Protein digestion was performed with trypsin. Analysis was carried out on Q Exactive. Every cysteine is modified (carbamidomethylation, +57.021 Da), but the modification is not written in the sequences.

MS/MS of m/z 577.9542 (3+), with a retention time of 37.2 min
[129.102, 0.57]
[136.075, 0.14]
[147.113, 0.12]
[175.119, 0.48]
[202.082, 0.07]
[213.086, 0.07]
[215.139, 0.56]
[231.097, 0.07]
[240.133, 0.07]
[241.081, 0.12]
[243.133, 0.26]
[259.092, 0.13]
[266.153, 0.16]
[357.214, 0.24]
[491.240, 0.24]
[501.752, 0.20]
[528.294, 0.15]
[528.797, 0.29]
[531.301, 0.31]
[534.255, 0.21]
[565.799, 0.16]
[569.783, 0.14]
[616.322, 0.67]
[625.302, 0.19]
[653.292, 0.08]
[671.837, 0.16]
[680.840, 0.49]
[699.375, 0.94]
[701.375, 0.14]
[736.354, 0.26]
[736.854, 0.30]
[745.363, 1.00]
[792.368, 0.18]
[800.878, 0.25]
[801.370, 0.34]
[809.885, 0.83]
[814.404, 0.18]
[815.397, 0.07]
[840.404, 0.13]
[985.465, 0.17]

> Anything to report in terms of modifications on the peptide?
No, nothing to report.

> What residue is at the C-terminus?
It is arginine (R).

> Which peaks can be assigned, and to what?
y1 175.12, y4 531.30, y4²⁺ 266.15, y8²⁺ 501.75, y9²⁺ 565.80, y10²⁺ 616.32, y11²⁺ 680.84, y12²⁺ 745.36, y13²⁺ 809.89, b2 243.13, y8-NH3 985.47, y11-H2O²⁺ 671.84, y12-H2O²⁺ 736.35, y12-NH3²⁺ 736.85, y13-H2O²⁺ 800.88, y13-NH3²⁺ 801.37, a2 215.14, int. ET-H2O 213.09, int. ET 231.10, int. EE-H2O 241.08, int. EE 259.09

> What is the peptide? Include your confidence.
IEEETKNELDEARR (99%)

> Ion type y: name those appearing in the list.
y1, y4, y8, y9, y10, y11, y12 and y13.

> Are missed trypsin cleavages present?
Cleavage was missed after K6 and R13, for a total of 2.

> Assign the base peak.
m/z 745.363 is y12²⁺: the last 12 residues (EETKNELDEARR), charge 2+.